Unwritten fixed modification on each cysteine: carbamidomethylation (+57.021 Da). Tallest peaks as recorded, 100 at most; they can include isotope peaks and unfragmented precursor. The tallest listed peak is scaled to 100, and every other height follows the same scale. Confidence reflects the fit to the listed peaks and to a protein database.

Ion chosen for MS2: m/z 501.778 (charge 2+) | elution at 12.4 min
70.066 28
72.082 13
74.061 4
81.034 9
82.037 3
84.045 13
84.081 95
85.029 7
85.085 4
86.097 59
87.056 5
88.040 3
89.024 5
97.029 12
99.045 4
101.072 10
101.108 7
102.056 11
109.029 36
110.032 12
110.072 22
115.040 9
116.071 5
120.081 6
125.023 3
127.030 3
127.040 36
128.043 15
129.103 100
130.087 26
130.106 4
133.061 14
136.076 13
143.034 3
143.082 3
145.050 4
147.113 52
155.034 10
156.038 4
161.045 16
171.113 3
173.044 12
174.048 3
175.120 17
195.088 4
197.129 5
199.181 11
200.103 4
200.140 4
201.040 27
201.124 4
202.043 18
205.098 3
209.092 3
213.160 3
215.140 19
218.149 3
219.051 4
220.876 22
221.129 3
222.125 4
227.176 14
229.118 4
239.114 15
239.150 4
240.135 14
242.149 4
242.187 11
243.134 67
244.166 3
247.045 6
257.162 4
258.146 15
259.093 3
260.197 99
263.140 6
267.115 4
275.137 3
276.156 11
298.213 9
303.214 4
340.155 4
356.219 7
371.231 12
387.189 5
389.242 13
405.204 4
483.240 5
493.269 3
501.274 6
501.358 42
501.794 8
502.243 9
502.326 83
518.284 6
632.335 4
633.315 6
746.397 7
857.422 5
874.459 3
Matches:
1. KQIDLEEK [almost certain]
Mods: none | Explained intensity: 34% | Bonds covered: 7 of 7 | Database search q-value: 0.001 | Precursor neutral mass: 1001.541 Da
Annotation: [(84.045, "imm. E-H2O"), (84.081, "imm. K-NH3"), (85.085, "imm. K-NH3 isotope"), (86.097, "imm. L/I"), (88.040, "imm. D"), (101.072, "imm. Q"), (101.108, "a(1)"), (102.056, "imm. E"), (129.103, "y(1)-H2O"), (130.087, "y(1)-NH3"), (130.106, "y(1)-H2O isotope"), (147.113, "y(1)"), (239.150, "b(2)-H2O"), (240.135, "b(2)-NH3"), (257.162, "b(2)"), (258.146, "y(2)-H2O"), (276.156, "y(2)"), (387.189, "y(3)-H2O"), (405.204, "y(3)"), (493.269, "prec-NH3++"), (518.284, "y(4)"), (633.315, "y(5)"), (746.397, "y(6)"), (857.422, "y(7)-NH3"), (874.459, "y(7)")]

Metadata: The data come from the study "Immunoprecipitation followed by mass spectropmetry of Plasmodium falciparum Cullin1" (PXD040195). Sampled organism(s): Plasmodium falciparum 3D7. Sample details: material: parasite lysate (asexual erythrocytic stages); genotype: GFP-expressing control; treatment: GFP-Trap immunoprecipitation; time: asynchronous culture; medium: RPMI 1640-albumax with human erythrocytes; extract: GFP-Trap eluate, in-gel tryptic digest. Digest: trypsin. The peptide ions were fragmented by HCD; the mass spectrometer was Q Exactive HF.